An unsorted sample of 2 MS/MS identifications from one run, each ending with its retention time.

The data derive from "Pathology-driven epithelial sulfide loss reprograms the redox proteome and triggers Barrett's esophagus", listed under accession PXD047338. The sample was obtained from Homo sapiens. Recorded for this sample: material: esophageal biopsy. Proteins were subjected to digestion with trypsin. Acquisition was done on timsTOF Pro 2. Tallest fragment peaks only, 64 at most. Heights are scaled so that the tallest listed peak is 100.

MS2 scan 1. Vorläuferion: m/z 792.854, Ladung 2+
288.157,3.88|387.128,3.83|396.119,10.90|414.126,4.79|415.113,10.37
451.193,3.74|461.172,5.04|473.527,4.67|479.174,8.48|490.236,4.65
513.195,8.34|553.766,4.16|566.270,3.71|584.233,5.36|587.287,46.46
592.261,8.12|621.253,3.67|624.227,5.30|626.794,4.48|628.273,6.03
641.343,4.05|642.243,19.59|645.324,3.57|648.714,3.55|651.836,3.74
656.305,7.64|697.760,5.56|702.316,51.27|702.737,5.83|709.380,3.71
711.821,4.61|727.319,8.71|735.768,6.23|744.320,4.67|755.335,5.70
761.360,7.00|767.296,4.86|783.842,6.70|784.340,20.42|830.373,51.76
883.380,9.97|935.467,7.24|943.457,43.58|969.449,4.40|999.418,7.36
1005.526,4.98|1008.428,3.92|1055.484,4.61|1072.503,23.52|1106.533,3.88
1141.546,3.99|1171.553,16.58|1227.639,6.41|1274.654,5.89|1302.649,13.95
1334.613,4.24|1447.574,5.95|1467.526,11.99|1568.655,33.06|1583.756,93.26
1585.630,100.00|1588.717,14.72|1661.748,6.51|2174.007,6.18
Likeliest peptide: YSM(+31.99)VELQDPNSNR, probability 90%
Identified fragments: b3-H2O (396.119), b3 (414.126), y4 (490.236), b4 (513.195), y5 (587.287), b5-H2O (624.227), b5 (642.243), y6 (702.316), b6 (755.335), p-H2O++ (783.842), p-NH3++ (784.340), y7 (830.373), b7 (883.380), y8 (943.457), y9-NH3 (1055.484), y9 (1072.503), y10 (1171.553), y11 (1334.613)
RT (min): 40.8

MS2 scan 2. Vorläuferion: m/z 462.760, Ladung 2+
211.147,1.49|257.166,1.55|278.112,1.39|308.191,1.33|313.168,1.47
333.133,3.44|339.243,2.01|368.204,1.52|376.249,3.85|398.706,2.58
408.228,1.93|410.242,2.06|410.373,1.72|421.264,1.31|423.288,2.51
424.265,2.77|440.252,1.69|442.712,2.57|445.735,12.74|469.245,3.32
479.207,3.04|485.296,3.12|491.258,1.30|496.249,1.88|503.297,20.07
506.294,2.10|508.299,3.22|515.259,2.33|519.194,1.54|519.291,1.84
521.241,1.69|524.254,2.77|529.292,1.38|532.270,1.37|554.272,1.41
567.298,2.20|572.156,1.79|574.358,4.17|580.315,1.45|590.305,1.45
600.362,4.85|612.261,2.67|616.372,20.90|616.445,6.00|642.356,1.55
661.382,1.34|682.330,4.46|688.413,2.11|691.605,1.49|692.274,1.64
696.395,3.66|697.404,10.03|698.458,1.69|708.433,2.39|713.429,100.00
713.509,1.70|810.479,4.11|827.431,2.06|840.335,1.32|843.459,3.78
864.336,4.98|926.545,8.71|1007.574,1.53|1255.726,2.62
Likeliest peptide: NPPIQTVR, probability 90%
Identified fragments: internal PIQT (440.252), y4 (503.297), y5 (616.372), y6-NH3 (696.395), y6 (713.429), y7 (810.479)
RT (min): 24.2